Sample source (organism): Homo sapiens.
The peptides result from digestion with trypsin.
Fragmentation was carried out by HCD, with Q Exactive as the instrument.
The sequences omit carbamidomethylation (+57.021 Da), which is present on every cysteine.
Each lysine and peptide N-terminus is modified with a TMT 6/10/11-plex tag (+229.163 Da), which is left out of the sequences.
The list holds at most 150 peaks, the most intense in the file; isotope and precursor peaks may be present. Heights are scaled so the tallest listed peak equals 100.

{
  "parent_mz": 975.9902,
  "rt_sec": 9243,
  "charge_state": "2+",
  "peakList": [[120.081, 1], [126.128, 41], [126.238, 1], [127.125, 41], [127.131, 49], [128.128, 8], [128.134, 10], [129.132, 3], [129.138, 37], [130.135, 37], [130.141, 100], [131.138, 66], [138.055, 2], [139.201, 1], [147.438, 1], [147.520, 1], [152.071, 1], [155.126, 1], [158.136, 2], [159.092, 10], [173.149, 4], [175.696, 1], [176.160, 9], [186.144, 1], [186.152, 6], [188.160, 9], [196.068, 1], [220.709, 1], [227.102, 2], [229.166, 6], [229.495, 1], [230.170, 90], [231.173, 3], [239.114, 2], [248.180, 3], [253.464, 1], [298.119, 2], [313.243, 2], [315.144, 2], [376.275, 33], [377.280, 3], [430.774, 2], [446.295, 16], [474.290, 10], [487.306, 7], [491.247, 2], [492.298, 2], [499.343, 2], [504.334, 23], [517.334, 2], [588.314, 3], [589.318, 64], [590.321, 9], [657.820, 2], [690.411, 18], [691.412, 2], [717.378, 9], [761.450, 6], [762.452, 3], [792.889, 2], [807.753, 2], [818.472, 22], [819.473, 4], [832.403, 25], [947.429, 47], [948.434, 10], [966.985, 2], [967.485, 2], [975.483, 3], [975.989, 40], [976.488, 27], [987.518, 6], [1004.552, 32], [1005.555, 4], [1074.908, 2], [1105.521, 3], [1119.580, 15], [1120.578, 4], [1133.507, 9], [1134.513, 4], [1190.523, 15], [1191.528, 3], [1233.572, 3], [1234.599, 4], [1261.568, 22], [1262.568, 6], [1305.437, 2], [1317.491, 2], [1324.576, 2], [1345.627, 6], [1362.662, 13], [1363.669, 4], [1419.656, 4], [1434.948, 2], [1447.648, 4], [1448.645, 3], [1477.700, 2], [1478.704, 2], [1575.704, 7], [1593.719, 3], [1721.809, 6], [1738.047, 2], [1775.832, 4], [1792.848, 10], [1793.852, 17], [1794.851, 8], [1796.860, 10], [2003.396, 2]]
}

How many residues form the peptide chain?
It contains 12 residues.

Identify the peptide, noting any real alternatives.
PFDQDDWGAWQK
Est. probability: 99%
Lower-ranked matches: none in contention

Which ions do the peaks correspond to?
120.08 = imm F, 126.13 = tag reporter, 127.13 = tag reporter, 127.13 = tag reporter, 128.13 = tag reporter, 128.13 = tag reporter, 129.13 = tag reporter, 129.14 = tag reporter, 130.14 = tag reporter, 130.14 = tag reporter, 131.14 = tag reporter, 159.09 = imm W, 230.17 = cleaved tag, 231.17 = cleaved tag+i, 315.14 = internal WQ, 376.28 = y1, 377.28 = y1+i, 446.30 = a2, 474.29 = b2, 487.31 = y2-NH3, 504.33 = y2, 589.32 = b3, 590.32 = b3+i, 690.41 = y3, 691.41 = y3+i, 717.38 = b4, 761.45 = y4, 762.45 = y4+i, 818.47 = y5, 819.47 = y5+i, 832.40 = b5, 947.43 = b6, 948.43 = b6+i, 966.99 = precursor-H2O^2, 967.49 = precursor-H2O^2+i, 975.99 = precursor^2, 976.49 = precursor^2+i, 987.52 = y6-NH3, 1004.55 = y6, 1005.56 = y6+i, 1105.52 = a7, 1119.58 = y7, 1120.58 = y7+i, 1133.51 = b7, 1134.51 = b7+i, 1190.52 = b8, 1191.53 = b8+i, 1233.57 = a9, 1234.60 = y8, 1261.57 = b9, 1262.57 = b9+i, 1345.63 = y9-NH3, 1362.66 = y9, 1363.67 = y9+i, 1419.66 = a10, 1447.65 = b10, 1448.65 = b10+i, 1477.70 = y10, 1478.70 = y10+i, 1575.70 = b11